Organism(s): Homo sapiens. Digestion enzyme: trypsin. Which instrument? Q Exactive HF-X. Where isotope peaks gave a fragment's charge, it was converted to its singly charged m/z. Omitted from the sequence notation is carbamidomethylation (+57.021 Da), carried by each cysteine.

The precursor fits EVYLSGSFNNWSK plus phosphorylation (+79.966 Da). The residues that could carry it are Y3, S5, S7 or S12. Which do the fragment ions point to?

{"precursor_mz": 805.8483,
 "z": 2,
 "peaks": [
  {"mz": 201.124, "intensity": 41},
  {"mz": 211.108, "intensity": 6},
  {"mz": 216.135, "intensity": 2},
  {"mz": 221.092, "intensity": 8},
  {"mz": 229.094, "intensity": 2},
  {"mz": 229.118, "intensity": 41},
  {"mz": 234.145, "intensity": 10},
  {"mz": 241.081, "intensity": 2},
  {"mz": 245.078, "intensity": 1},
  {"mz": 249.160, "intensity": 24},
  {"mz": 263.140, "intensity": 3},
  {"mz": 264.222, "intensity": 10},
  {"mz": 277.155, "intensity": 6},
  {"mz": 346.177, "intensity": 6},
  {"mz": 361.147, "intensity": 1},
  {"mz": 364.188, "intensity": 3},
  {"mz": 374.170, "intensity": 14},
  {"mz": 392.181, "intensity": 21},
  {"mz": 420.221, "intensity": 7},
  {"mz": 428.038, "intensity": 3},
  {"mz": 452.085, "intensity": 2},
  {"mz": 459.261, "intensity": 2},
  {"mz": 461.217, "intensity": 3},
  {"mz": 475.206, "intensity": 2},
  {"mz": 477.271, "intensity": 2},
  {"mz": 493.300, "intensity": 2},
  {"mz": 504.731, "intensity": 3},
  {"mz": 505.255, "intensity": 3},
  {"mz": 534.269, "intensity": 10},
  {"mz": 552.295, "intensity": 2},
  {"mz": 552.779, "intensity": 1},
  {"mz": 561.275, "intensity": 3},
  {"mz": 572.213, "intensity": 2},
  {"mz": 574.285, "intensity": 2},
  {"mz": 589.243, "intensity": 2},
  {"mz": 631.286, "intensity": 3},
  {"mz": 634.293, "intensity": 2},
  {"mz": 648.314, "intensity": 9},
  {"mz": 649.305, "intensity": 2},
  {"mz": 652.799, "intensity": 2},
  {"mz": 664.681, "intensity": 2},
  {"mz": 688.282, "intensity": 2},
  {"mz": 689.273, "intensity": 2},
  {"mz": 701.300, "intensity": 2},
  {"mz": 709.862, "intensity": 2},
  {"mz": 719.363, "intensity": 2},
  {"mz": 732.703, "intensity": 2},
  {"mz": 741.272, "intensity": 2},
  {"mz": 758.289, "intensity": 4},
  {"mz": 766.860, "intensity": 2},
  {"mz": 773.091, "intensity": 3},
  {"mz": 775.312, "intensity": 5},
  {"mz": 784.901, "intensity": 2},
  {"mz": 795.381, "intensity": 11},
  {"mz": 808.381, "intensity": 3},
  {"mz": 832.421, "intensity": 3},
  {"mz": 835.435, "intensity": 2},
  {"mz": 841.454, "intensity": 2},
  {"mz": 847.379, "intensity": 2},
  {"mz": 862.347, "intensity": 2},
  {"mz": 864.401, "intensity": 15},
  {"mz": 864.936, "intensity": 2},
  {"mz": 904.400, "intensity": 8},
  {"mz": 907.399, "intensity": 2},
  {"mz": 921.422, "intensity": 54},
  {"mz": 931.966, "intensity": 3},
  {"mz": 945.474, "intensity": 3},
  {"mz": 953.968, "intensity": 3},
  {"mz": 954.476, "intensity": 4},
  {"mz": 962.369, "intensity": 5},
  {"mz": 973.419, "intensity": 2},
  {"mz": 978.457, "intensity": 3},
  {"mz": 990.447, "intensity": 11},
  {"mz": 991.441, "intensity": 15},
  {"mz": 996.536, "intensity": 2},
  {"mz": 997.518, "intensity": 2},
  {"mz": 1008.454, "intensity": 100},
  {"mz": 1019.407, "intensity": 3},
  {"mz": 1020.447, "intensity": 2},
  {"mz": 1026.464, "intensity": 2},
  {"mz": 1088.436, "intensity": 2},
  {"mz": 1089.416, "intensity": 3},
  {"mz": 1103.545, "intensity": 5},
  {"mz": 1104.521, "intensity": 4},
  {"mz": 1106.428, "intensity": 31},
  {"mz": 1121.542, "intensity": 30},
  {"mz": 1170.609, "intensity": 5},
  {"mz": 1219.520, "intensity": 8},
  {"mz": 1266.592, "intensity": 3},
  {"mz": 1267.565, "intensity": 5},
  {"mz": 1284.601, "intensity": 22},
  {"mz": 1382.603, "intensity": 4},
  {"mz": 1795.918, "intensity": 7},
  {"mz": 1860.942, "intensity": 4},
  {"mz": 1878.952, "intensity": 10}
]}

With the modification at S7, the peptide reads EVYLSGS[Phospho]FNNWSK. What is seen for y7 at 962.369 and y8 at 1019.407 fits S7 and does not fit S5. The assignment to S7 agrees with b3 at 392.181, y9 at 1106.428 and y10 at 1219.520, while the assignment to Y3 does not. Ion(s) y2 at 234.145, y4 at 534.269 and y6 at 795.381: match for S7, no match for S12.

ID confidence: 99%
Peak annotations: {"201.124": "a2", "211.108": "b2-H2O", "216.135": "y2-H2O", "229.094": "internal NN", "229.118": "b2", "234.145": "y2", "249.160": "internal YL-CO", "263.140": "internal VY", "277.155": "internal YL", "364.188": "a3", "374.170": "b3-H2O", "392.181": "b3", "420.221": "y3", "461.217": "y8-H3PO4++", "504.731": "y9-H3PO4++", "534.269": "y4", "561.275": "y10-H3PO4++", "574.285": "b5-H2O", "631.286": "y5-NH3", "648.314": "y5", "795.381": "y6", "864.401": "y7-H3PO4", "921.422": "y8-H3PO4", "962.369": "y7", "1008.454": "y9-H3PO4", "1019.407": "y8", "1088.436": "y9-H2O", "1089.416": "y9-NH3", "1106.428": "y9", "1121.542": "y10-H3PO4", "1219.520": "y10", "1284.601": "y11-H3PO4", "1382.603": "y11"}